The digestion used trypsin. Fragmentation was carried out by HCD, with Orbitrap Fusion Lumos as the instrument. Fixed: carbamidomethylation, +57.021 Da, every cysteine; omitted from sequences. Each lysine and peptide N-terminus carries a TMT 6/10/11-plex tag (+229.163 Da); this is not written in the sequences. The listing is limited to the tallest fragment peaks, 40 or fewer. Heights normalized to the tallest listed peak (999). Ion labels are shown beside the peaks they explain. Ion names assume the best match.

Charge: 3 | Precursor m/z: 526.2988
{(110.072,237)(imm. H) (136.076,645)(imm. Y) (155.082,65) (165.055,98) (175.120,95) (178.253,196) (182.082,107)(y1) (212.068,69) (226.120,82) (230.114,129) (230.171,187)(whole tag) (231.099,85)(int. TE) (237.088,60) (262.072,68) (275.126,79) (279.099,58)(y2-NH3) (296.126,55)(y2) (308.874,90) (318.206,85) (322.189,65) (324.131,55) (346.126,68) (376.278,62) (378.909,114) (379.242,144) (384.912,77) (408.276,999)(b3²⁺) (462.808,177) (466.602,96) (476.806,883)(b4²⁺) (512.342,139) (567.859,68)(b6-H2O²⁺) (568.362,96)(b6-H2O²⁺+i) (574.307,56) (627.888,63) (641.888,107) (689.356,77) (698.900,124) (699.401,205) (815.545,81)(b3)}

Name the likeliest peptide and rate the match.
IKDHVTENY (95%)